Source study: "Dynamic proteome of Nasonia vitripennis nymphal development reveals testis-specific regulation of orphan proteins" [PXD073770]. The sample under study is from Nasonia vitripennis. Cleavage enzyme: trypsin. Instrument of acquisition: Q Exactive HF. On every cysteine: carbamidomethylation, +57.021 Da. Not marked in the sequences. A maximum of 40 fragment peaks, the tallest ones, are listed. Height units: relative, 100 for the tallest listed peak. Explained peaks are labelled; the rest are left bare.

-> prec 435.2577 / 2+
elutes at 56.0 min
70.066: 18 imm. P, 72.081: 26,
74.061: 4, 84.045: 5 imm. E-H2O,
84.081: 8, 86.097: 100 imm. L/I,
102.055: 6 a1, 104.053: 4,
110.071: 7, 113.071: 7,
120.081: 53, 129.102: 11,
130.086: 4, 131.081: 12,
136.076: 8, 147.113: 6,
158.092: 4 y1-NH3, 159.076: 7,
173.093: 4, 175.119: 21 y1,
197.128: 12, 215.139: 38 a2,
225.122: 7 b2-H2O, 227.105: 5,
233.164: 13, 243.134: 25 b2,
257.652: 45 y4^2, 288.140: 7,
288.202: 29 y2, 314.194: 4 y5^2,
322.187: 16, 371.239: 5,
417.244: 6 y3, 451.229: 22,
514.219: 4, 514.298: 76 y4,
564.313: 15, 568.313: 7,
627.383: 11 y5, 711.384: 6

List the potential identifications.
ELLPEIR (0.99)

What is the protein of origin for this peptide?
Tetratricopeptide SHNi-TPR domain-containing protein (100121842, A0A7M7GFB5), residues 340 to 346.

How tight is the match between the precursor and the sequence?
Theoretical m/z 435.2582; mass error -1.1 ppm.

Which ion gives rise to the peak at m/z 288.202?
The signal at m/z 288.202 is annotated y2: the last 2 residues (IR), charge 1+.

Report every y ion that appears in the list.
y1, y2, y3, y4 and y5.